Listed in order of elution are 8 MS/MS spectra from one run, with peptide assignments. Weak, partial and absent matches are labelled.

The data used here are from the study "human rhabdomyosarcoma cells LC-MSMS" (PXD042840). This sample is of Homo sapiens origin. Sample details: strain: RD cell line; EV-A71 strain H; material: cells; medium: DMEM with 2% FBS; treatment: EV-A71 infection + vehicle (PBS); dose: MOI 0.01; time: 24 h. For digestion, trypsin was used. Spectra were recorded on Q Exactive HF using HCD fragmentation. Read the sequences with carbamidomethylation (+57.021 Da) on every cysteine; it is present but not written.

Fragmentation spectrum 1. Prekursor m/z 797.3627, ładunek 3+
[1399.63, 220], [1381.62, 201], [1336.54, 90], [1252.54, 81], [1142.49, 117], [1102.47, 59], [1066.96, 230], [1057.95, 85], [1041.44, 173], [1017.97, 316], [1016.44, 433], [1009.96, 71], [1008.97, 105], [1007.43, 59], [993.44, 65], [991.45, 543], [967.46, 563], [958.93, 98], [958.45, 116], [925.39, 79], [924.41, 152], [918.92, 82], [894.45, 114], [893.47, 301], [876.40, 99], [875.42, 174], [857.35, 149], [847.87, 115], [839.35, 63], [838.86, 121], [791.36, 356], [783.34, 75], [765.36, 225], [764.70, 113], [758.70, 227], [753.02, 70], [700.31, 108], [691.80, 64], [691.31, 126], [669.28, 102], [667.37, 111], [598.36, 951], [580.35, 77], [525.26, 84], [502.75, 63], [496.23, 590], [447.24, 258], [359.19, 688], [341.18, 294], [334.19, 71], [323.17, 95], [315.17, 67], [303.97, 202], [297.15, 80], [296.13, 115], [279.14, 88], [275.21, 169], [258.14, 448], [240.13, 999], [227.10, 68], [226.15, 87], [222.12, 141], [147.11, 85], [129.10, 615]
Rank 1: unidentified

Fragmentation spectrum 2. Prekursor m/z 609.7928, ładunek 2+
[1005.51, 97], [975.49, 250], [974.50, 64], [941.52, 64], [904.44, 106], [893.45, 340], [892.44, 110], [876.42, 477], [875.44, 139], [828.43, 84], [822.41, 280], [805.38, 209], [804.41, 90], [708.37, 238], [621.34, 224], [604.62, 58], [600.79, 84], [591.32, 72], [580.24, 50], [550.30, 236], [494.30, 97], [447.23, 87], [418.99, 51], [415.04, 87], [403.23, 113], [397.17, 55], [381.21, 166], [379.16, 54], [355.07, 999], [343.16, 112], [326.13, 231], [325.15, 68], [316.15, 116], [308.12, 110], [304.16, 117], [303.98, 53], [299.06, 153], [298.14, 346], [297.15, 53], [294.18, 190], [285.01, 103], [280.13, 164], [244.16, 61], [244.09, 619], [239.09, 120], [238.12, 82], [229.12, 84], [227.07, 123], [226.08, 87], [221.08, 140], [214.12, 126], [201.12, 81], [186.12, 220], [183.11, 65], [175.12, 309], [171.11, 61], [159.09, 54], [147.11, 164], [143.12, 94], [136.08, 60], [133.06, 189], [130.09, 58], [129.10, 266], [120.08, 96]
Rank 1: none found

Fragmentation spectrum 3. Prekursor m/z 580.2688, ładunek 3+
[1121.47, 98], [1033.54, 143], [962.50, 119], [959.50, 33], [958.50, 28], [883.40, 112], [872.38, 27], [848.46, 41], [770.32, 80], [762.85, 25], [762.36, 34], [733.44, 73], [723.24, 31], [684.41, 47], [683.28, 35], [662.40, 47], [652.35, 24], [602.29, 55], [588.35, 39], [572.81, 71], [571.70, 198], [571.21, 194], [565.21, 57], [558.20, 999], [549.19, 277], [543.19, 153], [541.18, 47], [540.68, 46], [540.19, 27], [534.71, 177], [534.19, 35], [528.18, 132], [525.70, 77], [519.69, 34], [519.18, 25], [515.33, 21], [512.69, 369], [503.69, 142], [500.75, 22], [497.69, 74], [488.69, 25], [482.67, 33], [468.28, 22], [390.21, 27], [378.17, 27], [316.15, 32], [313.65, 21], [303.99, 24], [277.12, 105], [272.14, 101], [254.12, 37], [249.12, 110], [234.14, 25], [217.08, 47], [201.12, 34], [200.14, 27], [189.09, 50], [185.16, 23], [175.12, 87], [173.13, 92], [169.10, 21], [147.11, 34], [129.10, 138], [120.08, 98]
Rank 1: not identified

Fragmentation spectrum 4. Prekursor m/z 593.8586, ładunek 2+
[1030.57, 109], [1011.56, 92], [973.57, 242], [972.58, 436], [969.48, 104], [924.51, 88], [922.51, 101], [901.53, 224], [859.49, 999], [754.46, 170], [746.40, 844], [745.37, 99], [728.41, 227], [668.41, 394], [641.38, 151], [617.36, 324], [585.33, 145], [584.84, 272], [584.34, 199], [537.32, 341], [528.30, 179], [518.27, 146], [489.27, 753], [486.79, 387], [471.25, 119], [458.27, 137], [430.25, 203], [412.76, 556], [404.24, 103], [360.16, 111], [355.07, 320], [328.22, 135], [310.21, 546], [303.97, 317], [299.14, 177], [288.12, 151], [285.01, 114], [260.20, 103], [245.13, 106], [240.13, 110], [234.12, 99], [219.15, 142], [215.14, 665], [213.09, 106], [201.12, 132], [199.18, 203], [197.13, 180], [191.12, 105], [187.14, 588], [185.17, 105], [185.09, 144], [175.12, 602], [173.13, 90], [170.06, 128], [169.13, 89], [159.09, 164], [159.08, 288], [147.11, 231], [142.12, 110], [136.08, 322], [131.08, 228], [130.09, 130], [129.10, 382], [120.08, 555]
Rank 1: ITLITEQLQK
How sure: more likely than not, 75%
Labelled peaks:
- 129.10: y1-H2O
- 130.09: y1-NH3
- 147.11: y1
- 187.14: a2
- 197.13: b2-H2O
- 215.14: b2
- 310.21: b3-H2O
- 328.22: b3
- 430.25: y7++
- 486.79: y8++
- 537.32: y9++
- 746.40: y6
- 859.49: y7
- 972.58: y8

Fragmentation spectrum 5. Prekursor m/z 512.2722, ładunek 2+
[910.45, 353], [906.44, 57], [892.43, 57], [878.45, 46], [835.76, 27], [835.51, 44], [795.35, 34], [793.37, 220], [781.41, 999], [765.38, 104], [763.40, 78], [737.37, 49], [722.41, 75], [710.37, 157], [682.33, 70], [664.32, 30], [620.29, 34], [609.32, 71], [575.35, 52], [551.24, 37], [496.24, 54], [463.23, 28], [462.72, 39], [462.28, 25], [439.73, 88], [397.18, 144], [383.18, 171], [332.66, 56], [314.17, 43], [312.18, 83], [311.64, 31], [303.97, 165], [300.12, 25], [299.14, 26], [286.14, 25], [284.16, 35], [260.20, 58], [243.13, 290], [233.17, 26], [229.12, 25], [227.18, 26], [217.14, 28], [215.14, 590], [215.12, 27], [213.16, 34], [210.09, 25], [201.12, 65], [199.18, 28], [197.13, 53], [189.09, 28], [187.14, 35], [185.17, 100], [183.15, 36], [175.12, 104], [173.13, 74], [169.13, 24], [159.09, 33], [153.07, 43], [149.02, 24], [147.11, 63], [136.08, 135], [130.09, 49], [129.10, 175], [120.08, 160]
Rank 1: no confident match

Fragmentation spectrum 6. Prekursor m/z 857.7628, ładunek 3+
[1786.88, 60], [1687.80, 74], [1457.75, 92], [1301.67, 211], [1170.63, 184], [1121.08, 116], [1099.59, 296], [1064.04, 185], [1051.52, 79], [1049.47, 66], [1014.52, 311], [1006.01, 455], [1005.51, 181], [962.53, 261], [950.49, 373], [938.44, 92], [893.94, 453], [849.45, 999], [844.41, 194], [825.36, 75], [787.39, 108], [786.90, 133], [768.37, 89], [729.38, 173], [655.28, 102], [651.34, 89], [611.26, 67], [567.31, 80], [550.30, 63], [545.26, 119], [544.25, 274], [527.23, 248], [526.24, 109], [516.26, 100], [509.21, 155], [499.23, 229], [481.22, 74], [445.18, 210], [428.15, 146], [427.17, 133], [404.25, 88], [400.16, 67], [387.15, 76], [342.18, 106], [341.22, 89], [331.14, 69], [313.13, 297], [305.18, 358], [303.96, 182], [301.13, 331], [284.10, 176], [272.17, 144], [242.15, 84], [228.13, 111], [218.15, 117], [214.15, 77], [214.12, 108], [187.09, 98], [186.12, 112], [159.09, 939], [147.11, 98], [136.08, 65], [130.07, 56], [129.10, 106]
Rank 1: no peptide assigned

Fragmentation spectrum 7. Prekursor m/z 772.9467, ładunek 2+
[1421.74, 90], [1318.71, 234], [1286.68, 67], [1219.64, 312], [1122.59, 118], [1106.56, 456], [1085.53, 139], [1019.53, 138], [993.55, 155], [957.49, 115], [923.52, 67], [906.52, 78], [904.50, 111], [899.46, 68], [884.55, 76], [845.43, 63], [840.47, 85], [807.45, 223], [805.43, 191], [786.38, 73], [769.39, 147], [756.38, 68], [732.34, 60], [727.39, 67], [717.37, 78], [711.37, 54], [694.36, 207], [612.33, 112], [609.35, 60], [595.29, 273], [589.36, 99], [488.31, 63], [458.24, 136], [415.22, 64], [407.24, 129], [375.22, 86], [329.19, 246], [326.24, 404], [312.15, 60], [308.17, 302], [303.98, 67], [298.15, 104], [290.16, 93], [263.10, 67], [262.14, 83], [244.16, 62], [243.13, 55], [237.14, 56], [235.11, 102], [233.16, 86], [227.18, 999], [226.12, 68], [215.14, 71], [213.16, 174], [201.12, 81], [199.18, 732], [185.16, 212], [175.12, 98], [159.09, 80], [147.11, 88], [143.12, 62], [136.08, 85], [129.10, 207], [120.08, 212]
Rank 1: no reliable match

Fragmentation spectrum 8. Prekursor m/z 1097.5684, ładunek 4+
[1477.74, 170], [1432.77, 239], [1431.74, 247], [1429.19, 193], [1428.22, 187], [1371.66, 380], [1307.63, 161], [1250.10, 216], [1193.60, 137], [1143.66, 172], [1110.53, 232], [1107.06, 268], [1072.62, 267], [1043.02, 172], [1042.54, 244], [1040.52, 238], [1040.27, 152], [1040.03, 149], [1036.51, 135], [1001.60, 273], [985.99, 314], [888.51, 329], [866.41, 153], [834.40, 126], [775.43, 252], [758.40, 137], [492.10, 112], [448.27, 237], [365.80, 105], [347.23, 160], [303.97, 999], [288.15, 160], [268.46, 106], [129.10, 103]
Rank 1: no confident match